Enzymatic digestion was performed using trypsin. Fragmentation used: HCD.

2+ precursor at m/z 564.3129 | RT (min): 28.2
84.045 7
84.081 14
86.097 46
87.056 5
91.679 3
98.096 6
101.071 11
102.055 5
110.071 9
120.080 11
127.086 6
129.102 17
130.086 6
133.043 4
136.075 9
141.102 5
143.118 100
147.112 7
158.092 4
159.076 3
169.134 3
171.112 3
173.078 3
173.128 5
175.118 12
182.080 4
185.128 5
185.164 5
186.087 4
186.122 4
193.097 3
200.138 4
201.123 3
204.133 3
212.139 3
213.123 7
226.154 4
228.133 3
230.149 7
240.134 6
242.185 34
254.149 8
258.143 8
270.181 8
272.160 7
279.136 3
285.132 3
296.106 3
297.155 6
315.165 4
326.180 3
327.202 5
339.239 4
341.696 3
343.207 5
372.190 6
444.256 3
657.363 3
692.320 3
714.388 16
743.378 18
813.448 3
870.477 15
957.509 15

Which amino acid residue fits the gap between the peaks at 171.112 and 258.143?
The match is serine (S): gap 87.031, residue mass 87.032.

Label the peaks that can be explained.
175.118 (y1 +R) | 343.207 (y3 +PA) | 444.256 (y4 +T) | 657.363 (y6 +NV) | 714.388 (y7 +G) | 813.448 (y8 +V) | 870.477 (y9 +G) | 957.509 (y10 +S) | 171.112 (b1 +[Carbamidomethyl]-I) | 258.143 (b2 +S) | 315.165 (b3 +G) | 158.092 (y1-NH3) | 326.180 (y3-NH3) | 240.134 (b2-H2O) | 297.155 (b3-H2O) | 143.118 (a1) | 230.149 (a2) | 173.128 (internal VT-CO) | 201.123 (internal VT) | 86.097 (L/I immonium) | 87.056 (N immonium)

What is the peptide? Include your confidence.
[Carbamidomethyl]-ISGVGNVTPAR
Confidence: 85%

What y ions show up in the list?
y1, y3, y4, y6, y7, y8, y9 and y10.

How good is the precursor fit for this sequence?
Theoretical m/z 564.3120; mass error +1.6 ppm.

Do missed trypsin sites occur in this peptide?
No missed sites.

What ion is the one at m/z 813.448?
The signal at m/z 813.448 is annotated y8: the last 8 residues (VGNVTPAR), charge 1+.